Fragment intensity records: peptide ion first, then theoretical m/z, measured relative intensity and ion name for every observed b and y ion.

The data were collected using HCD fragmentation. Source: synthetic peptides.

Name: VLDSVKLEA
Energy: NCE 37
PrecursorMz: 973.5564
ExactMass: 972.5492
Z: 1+
Mass|Abundance|label
213.160|100|b2
219.098|4|y2
328.187|64|b3
332.182|5|y3
415.219|64|b4
460.277|37|y4
514.287|11|b5
642.382|6|b6
755.466|25|b7
884.509|5|b8

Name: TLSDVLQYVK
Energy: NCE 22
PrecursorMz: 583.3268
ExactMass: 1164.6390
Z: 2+
Mass|Abundance|label
147.113|6|y1
215.139|50|b2
246.181|2|y2
302.171|5|b3
375.231|1|y6++
409.245|5|y3
417.198|3|b4
476.261|4|y8++
516.266|4|b5
532.803|3|y9++
537.303|6|y4
629.350|2|b6
650.387|13|y5
749.456|5|y6
757.409|1|b7
864.483|9|y7
920.472|1|b8
951.515|100|y8
1019.541|2|b9
1064.599|1|y9

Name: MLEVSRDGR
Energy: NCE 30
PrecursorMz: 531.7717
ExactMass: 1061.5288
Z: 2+
Mass|Abundance|label
175.119|5|y1
232.140|100|y2
245.132|13|b2
295.654|1|y5++
345.188|15|y6++
347.167|3|y3
374.174|9|b3
409.709|6|y7++
466.251|7|y8++
473.243|1|b4
590.300|3|y5
689.369|3|y6
716.376|2|b6
818.411|5|y7
831.403|82|b7

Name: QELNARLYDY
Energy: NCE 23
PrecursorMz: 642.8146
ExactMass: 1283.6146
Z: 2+
Mass|Abundance|label
182.081|97|y1
258.108|48|b2
297.108|100|y2
371.193|16|b3
460.171|41|y3
494.764|23|b8++
552.278|42|b9++
573.255|13|y4
712.374|10|b6
729.357|38|y5
800.394|45|y6
914.437|71|y7
988.521|36|b8
1027.521|94|y8
1103.548|18|b9
1156.563|14|y9

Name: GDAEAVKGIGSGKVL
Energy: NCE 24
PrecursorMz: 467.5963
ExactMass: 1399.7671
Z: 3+
Mass|Abundance|label
132.102|5|y1
173.056|24|b2
231.170|6|y2
244.093|19|b3
252.163|4|y5++
280.674|5|y6++
336.172|1|b7++
359.265|1|y3
364.682|1|b8++
373.135|6|b4
416.287|7|y4
429.774|19|y9++
444.173|4|b5
479.308|24|y10++
503.319|6|y5
514.827|100|y11++
543.241|3|b6
560.340|32|y6
579.348|50|y12++
614.867|52|y13++
635.344|2|b14++
671.336|1|b7
672.380|1|y14++
673.424|2|y7
728.357|9|b8
730.446|8|y8
841.441|3|b9
858.541|3|y9
1028.646|1|y11

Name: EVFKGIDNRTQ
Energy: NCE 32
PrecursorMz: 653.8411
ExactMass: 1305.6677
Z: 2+
Mass|Abundance|label
147.076|7|y1
229.118|17|b2
248.124|2|y2
376.187|3|b3
404.225|1|y3
466.251|23|y8++
504.282|1|b4
518.268|35|y4
530.283|2|b9++
539.786|23|y9++
561.303|5|b5
580.807|2|b10++
589.320|4|y10++
633.295|17|y5
674.387|2|b6
746.379|10|y6
789.414|2|b7
803.401|100|y7
931.496|22|y8
1078.564|15|y9

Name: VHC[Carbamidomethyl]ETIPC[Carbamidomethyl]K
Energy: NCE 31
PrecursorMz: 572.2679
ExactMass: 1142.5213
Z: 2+
Mass|Abundance|label
147.113|9|y1
237.135|77|b2
307.143|11|y2
397.165|12|b3
404.196|100|y3
454.204|1|y7++
517.280|4|y4
522.734|81|y8++
526.208|5|b4
618.328|6|y5
627.255|8|b5
740.340|22|b6
747.371|11|y6
907.401|64|y7
997.423|2|b8
1044.460|1|y8

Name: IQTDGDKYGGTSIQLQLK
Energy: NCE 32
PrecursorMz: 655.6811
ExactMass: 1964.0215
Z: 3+
Mass|Abundance|label
147.113|20|y1
242.150|94|b2
260.197|28|y2
315.203|2|y5++
343.198|7|b3
371.745|2|y6++
388.255|18|y3
458.225|2|b4
501.340|27|y4
629.398|33|y5
630.273|2|b6
668.385|16|y12++
725.899|3|y13++
732.852|2|b14++
742.482|14|y6
754.409|25|y14++
758.368|1|b7
789.394|2|b15++
811.923|20|y15++
829.514|19|y7
862.447|100|y16++
909.965|5|b17++
926.476|7|y17++
930.562|7|y8
978.453|1|b9
987.583|12|y9
1035.474|1|b10
1044.605|38|y10
1207.668|26|y11
1223.554|5|b12
1335.763|2|y12
1336.638|4|b13
1464.697|3|b14
1577.781|1|b15

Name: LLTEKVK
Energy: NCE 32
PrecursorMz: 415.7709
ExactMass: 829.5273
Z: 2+
Mass|Abundance|label
147.113|8|y1
227.175|17|b2
246.181|9|y2
302.687|3|y5++
328.223|1|b3
359.229|3|y6++
374.276|16|y3
457.266|1|b4
503.319|11|y4
585.361|1|b5
604.366|100|y5
684.429|1|b6
717.451|31|y6

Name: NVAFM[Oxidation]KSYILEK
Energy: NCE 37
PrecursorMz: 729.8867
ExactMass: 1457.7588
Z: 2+
Mass|Abundance|label
147.113|39|y1
214.119|100|b2
276.155|24|y2
285.156|51|b3
389.239|30|y3
432.224|8|b4
440.761|3|y7++
502.324|13|y4
514.278|7|y8++
579.260|4|b5
587.812|6|y9++
623.331|8|y10++
665.387|14|y5
752.419|31|y6
794.387|7|b7
880.514|23|y7
957.450|4|b8
1027.549|8|y8
1070.534|3|b9
1174.618|6|y9
1245.655|8|y10

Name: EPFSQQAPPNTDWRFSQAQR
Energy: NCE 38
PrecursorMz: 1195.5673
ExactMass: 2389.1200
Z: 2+
Mass|Abundance|label
175.119|60|y1
374.215|7|y3
502.273|7|y4
589.305|12|y5
717.320|9|b6
736.374|25|y6
788.357|26|b7
801.892|67|y13++
837.411|9|y14++
901.440|7|y15++
1078.554|100|y8
1131.046|56|y19++

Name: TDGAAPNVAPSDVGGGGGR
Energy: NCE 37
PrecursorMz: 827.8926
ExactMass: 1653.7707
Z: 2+
Mass|Abundance|label
175.119|3|y1
217.082|7|b2
232.140|1|y2
274.103|23|b3
345.140|13|b4
346.183|1|y4
381.180|1|y9++
403.205|3|y5
416.178|6|b5
429.707|2|y10++
460.226|9|y6
465.225|1|y11++
513.230|1|b6
559.295|43|y7
620.307|2|y14++
627.273|1|b7
674.322|4|y8
726.342|2|b8
761.354|5|y9
797.379|1|b9
858.406|100|y10
929.444|55|y11
1028.512|15|y12
1142.555|9|y13
1239.608|62|y14
1310.645|4|y15